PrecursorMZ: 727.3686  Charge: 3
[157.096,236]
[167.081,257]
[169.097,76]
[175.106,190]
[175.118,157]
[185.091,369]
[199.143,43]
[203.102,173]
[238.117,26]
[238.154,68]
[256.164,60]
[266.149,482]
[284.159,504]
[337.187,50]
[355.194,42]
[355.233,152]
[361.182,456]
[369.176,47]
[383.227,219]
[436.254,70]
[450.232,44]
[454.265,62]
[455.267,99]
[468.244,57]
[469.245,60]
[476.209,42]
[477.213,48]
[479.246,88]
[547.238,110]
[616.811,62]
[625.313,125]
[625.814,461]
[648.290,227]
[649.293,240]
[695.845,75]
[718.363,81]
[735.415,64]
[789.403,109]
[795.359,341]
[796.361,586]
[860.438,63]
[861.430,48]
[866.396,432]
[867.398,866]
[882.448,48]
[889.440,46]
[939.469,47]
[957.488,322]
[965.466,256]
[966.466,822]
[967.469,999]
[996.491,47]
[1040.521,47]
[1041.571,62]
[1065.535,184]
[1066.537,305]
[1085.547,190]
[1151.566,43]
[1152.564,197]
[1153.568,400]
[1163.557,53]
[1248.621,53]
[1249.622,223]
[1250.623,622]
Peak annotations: y1+ 175.12; y7+ 718.36; y8+ 789.40; y9+ 860.44; y10+ 957.49; y10++ 479.25; y12+ 1085.55; b8+ 735.42; b9+ 882.45; b10+ 996.49
Candidate: GGLHTVAVM(+15.99)NVGAPAAGMNAAVR
Chance of being right: 90%
PTMs: oxidation on M9
Matched intensity: 9%
Cleavages seen: 9 of 22
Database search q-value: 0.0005
From protein: ATP-dependent 6-phosphofructokinase, muscle type (Pfkm, P47857)
Organism: Mus musculus
Probably co-isolated: TTPSVVAFTADGER (2+, m/z 725.86): b2+ 203.10; y3+ 361.18; y4+ 476.21; y6+ 648.29; y7+ 795.36; y8+ 866.40; y9+ 965.47; y11+ 1151.57; y12+ 1248.62

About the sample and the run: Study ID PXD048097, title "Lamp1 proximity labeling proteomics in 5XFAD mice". The sample was prepared from Mus musculus. Proteins were subjected to digestion with trypsin. The spectra come from Q Exactive, and fragmentation was by HCD.